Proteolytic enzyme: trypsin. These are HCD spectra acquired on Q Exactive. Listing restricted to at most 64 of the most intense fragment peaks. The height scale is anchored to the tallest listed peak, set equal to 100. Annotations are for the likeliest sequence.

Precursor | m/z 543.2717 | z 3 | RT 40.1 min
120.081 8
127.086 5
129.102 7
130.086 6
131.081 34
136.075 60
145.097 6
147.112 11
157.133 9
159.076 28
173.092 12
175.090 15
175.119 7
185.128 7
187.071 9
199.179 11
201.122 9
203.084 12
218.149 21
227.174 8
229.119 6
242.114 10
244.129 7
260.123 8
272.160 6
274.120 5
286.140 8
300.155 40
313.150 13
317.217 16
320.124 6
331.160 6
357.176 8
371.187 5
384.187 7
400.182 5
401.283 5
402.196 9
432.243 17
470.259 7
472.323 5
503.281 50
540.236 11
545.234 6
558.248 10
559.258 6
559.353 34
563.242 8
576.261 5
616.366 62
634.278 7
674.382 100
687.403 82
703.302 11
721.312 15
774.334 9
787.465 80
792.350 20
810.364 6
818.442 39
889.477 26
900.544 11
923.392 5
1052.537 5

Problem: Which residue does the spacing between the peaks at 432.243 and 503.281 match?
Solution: Observed difference: 71.038. Matching residue: alanine (A). Residue mass: 71.037.

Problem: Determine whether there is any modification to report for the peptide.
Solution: Negative.

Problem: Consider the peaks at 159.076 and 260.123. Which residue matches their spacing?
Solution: Measured gap 101.047 versus residue mass 101.048: a match to threonine (T).

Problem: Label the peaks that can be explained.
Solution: 687.403 [y7]; 616.366 [y6]; 136.075 [Imm-Y]; 503.281 [y5]; 300.155 [int. LAD]; 818.442 [y8]; 131.081 [a2]; 159.076 [b2]; 889.477 [y9]; 218.149 [y2]; 792.350 [b9-H2O]; 432.243 [y4]; 317.217 [y3]; 721.312 [b8-H2O]; 175.090 [int. AM-CO]; 313.150 [b4-H2O]; 203.084 [int. AM]; 173.092 [int. AT]; 147.112 [y1]; 242.114 [b3-H2O]; 558.248 [b7-H2O]; 187.071 [int. AD]; 201.122 [y2-NH3]; 157.133 [int. AL-CO]; 402.196 [b5]; 260.123 [b3]; 357.176 [int. ADVA]; 286.140 [int. ADV]; 185.128 [int. AL]; 129.102 [y1-H2O]; 384.187 [b5-H2O]; 244.129 [int. ATA]; 810.364 [b9]; 145.097 [int. AT-CO]; 331.160 [b4]; 130.086 [y1-NH3]; 1052.537 [y10]; 274.120 [int. AMA]; 576.261 [b7]; 923.392 [b10-H2O]

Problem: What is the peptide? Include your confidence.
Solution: SATAASSYAMALADVAK
Confidence: confident
Not ruled out: none found

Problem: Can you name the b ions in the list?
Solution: b2, b3, b4, b5, b7 and b9.

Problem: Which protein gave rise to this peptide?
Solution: ATP synthase subunit delta, chloroplastic (ATPD, Q9SSS9), residues 48 to 64.